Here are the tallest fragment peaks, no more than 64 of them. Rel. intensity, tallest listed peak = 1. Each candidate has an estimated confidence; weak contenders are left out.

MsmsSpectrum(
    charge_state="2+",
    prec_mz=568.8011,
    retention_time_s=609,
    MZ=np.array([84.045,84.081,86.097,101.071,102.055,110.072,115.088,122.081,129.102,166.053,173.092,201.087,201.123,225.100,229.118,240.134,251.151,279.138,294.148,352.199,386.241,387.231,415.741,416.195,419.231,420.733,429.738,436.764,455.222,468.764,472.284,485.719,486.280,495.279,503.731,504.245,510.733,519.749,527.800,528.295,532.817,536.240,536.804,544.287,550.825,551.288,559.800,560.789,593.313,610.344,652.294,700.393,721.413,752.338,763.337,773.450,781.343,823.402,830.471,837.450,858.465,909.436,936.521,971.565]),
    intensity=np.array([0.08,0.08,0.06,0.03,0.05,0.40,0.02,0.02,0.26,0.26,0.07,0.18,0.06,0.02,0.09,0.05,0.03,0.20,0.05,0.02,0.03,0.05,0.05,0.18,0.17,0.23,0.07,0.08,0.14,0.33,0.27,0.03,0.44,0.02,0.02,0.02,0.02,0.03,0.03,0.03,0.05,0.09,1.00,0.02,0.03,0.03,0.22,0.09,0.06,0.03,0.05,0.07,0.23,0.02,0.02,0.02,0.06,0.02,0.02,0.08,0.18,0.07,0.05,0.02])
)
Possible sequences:
- AEVHRKHIM(+15.99): 99%
Mass error: -3.9 ppm
Backbone bonds with an ion: 7 of 8
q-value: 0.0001
Species: Homo sapiens
Fragment ions:
p-CH4SO++ 536.80
b8++ 486.28
H immonium 110.07
y7++ 468.76
y1 166.05
b7-H2O++ 420.73
b6 721.41
p-H2O++ 559.80
y2 279.14
y3 416.20
b2 201.09
b7 858.47
y6++ 419.23
int(EV) 229.12
y6 837.45
K-NH3 immonium 84.08
E-H2O immonium 84.05
y7-CH4SO++ 436.76
y5 700.39
b7++ 429.74
a2 173.09
int(EV-CO) 201.12
b5 593.31
L/I immonium 86.10
y7 936.52
y6-CH4SO++ 387.23
E immonium 102.06
int(HI) 251.15
b6-H2O++ 352.20
y6-CH4SO 773.45
y4 544.29
a7 830.47

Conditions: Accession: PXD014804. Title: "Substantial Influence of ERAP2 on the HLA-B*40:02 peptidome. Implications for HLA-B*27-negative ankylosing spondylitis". This one is from Homo sapiens. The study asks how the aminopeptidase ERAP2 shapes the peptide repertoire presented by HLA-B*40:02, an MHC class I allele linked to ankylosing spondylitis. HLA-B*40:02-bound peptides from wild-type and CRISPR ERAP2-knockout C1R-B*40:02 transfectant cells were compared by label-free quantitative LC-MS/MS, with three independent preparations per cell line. HLA class I peptides immunopurified from 1x10^9 cells with W6/32 antibody, eluted with 1% TFA, 5 kDa filtered; Reprosil C18-Aqua capillary column, 180 min 7-40% acetonitrile gradient, Q Exactive Plus data-dependent MS/MS. The sample: strain: HMy2.C1R transfected with HLA-B*40:02; material: B lymphoblastoid cells; extract: HLA class I-bound peptides (W6/32 immunoaffinity, acid elution). The experiment did not involve protease digestion of the sample. Fragmentation type: HCD.